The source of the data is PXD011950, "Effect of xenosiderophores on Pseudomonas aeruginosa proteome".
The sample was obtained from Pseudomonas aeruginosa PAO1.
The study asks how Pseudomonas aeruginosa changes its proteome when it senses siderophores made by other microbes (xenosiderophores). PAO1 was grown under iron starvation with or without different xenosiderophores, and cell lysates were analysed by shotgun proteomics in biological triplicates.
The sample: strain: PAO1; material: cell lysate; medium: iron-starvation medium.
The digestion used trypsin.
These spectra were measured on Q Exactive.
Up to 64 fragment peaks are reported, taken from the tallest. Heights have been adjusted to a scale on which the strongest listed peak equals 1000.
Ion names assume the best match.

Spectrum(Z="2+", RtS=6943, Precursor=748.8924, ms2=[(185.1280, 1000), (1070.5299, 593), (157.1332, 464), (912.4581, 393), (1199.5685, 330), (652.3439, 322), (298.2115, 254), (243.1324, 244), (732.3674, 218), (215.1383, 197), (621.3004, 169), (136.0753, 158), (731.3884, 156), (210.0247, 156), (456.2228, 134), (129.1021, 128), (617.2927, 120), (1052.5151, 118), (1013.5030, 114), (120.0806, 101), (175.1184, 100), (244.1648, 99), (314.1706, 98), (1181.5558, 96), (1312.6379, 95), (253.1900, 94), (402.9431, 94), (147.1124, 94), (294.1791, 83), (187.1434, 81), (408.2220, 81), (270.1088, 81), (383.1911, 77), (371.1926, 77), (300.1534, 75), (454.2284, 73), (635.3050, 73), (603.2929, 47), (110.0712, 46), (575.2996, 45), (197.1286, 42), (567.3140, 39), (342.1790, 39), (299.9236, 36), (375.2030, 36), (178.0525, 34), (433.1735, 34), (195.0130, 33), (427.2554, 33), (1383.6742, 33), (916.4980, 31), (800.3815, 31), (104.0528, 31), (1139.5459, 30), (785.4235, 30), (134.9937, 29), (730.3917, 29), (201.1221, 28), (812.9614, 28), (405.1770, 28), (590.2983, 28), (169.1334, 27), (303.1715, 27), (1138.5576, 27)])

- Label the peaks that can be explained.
  147.11 -> y(1), 294.18 -> y(2), 408.22 -> y(3), 652.34 -> y(5), 375.20 -> y(6)²⁺, 912.46 -> y(7), 1013.50 -> y(8), 1070.53 -> y(9), 1199.57 -> y(10), 1312.64 -> y(11), 1383.67 -> y(12), 185.13 -> b(2), 298.21 -> b(3), 427.26 -> b(4), 129.10 -> y(1)-H2O, 732.37 -> y(6)-NH3, 1052.52 -> y(9)-H2O, 1181.56 -> y(10)-H2O, 567.31 -> b(6)-H2O, 157.13 -> a(2), 215.14 -> internal LE-CO, 243.13 -> internal LE, 300.15 -> internal LEG, 314.17 -> internal ALE, 342.18 -> internal PPF, 371.19 -> internal ALEG, 456.22 -> internal PPFN, 603.29 -> internal PPFNF, 120.08 -> F immonium, 136.08 -> Y immonium

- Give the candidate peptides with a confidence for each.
  IALEGTYPPFNFK (confident)

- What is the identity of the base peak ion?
  The ion observed at m/z 185.1280 is b(2). It represents the first 2 residues (IA), charge 1+.